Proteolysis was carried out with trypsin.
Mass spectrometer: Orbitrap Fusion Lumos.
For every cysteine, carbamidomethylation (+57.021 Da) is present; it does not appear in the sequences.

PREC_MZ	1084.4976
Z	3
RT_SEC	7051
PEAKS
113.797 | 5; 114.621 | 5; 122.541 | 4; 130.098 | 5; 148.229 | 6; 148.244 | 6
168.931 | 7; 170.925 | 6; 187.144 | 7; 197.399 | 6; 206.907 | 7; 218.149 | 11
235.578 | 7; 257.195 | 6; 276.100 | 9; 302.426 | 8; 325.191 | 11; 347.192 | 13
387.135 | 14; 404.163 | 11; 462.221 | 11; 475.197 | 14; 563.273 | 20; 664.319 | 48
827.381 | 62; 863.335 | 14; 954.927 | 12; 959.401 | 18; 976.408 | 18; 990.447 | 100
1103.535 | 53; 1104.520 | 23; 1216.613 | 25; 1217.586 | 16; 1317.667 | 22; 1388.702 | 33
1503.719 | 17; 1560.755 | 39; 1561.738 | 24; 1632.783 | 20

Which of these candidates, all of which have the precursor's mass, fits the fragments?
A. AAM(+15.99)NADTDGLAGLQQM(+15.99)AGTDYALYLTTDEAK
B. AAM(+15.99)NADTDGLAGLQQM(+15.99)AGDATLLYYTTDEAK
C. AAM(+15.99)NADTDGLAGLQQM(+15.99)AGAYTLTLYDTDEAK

It's B: AAM(+15.99)NADTDGLAGLQQM(+15.99)AGDATLLYYTTDEAK. b and y ion matches: 11 for A, 17 for B and 10 for C.

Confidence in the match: almost certain, 99%
Marked peaks: 218.149 y2+, 347.192 y3+, 462.221 y4+, 563.273 y5+, 664.319 y6+, 827.381 y7+, 990.447 y8+, 1103.535 y9+, 1216.613 y10+, 1317.667 y11+, 1388.702 y12+, 1503.719 y13+, 1560.755 y14+, 404.163 b4+, 475.197 b5+, 863.335 b9+, 976.408 b10+, 387.135 b4-NH3+, 276.100 int(QM(+15.99))